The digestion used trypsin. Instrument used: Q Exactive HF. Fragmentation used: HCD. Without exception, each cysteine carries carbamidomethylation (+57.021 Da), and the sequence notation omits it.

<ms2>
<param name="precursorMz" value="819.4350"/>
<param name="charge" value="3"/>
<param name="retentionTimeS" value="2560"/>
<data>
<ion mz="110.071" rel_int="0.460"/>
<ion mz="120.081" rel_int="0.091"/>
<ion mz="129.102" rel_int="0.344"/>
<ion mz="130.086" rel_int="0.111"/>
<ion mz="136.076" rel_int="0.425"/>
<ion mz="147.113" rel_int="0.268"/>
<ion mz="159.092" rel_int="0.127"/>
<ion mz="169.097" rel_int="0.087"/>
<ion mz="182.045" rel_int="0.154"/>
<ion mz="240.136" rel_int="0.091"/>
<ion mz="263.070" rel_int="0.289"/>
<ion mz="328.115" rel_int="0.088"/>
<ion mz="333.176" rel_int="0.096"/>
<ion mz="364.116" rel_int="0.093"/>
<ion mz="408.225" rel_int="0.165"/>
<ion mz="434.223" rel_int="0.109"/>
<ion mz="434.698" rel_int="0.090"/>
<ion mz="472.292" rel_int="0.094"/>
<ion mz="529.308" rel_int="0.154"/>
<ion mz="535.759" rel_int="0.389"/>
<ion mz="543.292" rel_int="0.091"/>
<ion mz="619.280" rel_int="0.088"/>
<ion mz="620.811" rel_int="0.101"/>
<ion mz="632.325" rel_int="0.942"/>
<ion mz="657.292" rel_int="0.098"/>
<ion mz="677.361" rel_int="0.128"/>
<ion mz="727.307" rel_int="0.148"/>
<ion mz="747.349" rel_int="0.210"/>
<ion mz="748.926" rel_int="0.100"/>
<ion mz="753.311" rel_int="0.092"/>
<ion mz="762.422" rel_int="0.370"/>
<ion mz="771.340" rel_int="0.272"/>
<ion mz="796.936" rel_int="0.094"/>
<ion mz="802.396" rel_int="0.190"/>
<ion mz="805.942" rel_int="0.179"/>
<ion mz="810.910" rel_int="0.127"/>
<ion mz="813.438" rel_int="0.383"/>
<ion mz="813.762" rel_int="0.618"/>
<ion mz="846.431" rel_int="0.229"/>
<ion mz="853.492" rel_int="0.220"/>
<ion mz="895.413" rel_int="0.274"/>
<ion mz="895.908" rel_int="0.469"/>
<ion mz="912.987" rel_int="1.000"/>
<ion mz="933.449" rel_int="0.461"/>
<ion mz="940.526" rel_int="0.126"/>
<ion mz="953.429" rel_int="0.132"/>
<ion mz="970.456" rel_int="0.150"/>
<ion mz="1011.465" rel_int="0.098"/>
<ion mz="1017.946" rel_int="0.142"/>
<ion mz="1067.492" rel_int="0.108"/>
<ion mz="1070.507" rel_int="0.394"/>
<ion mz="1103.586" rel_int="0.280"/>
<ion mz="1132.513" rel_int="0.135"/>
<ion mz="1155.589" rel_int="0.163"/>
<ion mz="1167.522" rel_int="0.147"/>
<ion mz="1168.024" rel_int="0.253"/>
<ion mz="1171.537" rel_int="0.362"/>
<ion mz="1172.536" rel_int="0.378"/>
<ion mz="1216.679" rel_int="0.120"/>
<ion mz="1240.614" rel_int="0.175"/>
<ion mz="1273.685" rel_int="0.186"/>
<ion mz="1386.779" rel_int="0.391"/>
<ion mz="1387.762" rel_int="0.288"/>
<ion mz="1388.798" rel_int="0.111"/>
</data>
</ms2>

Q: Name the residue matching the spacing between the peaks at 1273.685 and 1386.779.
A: Taking the difference yields 113.094, in agreement with leucine or isoleucine (L/I), residue mass 113.084.

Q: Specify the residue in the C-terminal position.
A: Lysine (K).

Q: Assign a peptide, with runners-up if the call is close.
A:
1. RGQLIVADSYLGLHSVDPTTGEK: almost certain

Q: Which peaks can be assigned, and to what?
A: 147.113 y1 | 333.176 y3 | 434.223 y4 | 632.325 y6 | 747.349 y7 | 846.431 y8 | 933.449 y9 | 1070.507 y10 | 535.759 y10^2+ | 1240.614 y12 | 620.811 y12^2+ | 677.361 y13^2+ | 802.396 y15^2+ | 853.492 b8 | 940.526 b9 | 1103.586 b10 | 1216.679 b11 | 1273.685 b12 | 1386.779 b13 | 762.422 b14^2+ | 805.942 b15^2+ | 912.987 b17^2+ | 1155.589 b22^2+ | 129.102 y1-H2O | 130.086 y1-NH3 | 543.292 b10-H2O^2+ | 796.936 b15-H2O^2+ | 813.438 p-H2O^3+ | 813.762 p-NH3^3+ | 110.071 immonium H | 136.076 immonium Y
Likely co-fragmented peptide: DM(ox)TPPVNPAAEVEDPDDYKPEDWDERPK (4+), giving 263.070 b2 | 364.116 b3 | 529.308 y4 | 657.292 b6 | 1171.537 y9